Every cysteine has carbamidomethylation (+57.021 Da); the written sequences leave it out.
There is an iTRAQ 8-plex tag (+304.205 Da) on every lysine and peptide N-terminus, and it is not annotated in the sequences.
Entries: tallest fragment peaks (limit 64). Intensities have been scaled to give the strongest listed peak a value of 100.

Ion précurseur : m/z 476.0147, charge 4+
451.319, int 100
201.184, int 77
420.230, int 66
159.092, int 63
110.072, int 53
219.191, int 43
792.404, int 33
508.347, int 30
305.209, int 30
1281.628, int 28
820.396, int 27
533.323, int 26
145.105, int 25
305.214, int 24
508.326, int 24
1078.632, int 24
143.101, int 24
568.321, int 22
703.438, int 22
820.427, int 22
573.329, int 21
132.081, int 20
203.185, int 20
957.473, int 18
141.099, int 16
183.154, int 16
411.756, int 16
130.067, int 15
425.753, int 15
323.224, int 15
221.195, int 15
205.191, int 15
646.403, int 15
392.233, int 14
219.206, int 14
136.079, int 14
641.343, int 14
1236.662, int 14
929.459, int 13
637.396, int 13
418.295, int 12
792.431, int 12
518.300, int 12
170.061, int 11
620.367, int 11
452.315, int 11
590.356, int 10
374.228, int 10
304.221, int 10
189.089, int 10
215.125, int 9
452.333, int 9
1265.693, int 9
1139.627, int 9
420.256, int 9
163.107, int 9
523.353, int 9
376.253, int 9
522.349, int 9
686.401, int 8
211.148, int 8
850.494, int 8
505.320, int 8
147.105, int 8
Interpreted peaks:
159.09,immonium W
305.21,tag ion
425.75,b(4)^2
451.32,y(1)
568.32,b(7)^2
573.33,b(2)-NH3
590.36,b(2)
620.37,y(2)-NH3
637.40,y(2)
686.40,b(3)-NH3
703.44,b(3)
850.49,b(4)
1078.63,b(6)
Rank 1: RELFIDGEWK
Confidence: 99%
Mods: only the fixed ones; Molecular formula: C74[13C]14H137N21[15N]2O23; Monoisotopic mass: 1900.0668 Da; Precursor mass error: -19.5 ppm; Intensity explained: 26%; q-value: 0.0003; Neutral mass: 1900.030 Da; Stretches of unproven order: R1-E2, I5-D6

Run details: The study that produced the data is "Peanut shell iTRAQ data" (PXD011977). The sample comes from Arachis hypogaea. Recorded for this sample: run type: fraction series; material: shell; extract: high-pH reversed-phase peptide fraction; itraq channels: mixed treatment conditions. Digest: trypsin. Acquired on TripleTOF 5600.